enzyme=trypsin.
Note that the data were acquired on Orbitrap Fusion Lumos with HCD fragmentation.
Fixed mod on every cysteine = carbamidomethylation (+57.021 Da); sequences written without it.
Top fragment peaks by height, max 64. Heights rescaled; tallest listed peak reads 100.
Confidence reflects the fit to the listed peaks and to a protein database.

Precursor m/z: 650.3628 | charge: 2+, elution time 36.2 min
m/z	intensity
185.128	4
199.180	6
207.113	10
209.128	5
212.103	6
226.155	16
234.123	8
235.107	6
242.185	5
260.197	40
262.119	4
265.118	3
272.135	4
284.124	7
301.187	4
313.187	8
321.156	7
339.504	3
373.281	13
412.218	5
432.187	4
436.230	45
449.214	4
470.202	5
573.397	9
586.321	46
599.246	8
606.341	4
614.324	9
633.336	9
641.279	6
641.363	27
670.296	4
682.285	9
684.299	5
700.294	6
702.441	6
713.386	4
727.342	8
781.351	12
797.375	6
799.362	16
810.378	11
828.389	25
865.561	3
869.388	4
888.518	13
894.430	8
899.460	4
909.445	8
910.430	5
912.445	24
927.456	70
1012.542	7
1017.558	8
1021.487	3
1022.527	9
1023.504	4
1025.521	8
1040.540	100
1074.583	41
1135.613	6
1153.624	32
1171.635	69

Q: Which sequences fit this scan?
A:
* KPGEWETVLIK (confidence 90%)

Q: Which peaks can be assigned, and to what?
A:
260.197	y2
373.281	y3
573.397	y5
702.441	y6
888.518	y7
1017.558	y8
1074.583	y9
1171.635	y10
586.321	y10²⁺
226.155	b2
412.218	b4
727.342	b6
828.389	b7
927.456	b8
1040.540	b9
1153.624	b10
242.185	y2-H2O
209.128	b2-NH3
810.378	b7-H2O
909.445	b8-H2O
910.430	b8-NH3
1022.527	b9-H2O
1023.504	b9-NH3
1135.613	b10-H2O
899.460	a8
1012.542	a9
641.363	parent-H2O²⁺
284.124	internal PGE
470.202	internal PGEW
599.246	internal PGEWE
700.294	internal PGEWET